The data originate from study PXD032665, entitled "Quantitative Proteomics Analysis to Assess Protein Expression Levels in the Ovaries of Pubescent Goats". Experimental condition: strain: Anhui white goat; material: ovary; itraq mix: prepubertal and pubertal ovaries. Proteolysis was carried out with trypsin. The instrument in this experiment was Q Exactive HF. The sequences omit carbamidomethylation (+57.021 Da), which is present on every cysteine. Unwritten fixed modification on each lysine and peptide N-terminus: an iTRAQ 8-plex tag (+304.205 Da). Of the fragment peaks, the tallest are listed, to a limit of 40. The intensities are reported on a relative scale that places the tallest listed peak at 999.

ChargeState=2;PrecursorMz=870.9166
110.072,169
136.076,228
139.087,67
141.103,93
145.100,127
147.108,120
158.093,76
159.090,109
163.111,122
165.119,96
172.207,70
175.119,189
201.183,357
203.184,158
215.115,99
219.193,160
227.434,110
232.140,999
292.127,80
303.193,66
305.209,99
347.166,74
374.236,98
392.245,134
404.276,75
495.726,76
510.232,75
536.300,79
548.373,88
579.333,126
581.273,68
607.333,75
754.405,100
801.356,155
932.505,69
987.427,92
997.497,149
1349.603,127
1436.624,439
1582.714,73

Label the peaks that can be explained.
* 175.119 = y1 +R
* 232.140 = y2 +G
* 347.166 = y3 +D
* 510.232 = y4 +Y
* 581.273 = y5 +A
* 801.356 = y7 +GY
* 987.427 = y8 +W
* 1349.603 = y12
* 392.245 = b1 +S
* 536.300 = b3 +SG
* 607.333 = b4 +A
* 754.405 = b5 +F
* 997.497 = b7 +WG
* 158.093 = y1-17
* 215.115 = y2-17
* 292.127 = internal-GYA
* 136.076 = Y immonium
* 159.090 = W immonium

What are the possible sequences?
SSGAFWGYAYDGR - 99%

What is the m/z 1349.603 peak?
The annotation at m/z 1349.603 is y12, which stands for the last 12 residues (SGAFWGYAYDGR), charge 1+.

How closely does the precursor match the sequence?
The calculated m/z comes out at 870.9178, for an error of -1.4 ppm.

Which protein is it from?
Zinc-alpha-2-glycoprotein (A0A8C2SB35), residues 149 to 161; number of other genes with the same peptide: 2.

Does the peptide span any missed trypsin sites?
Count: 0.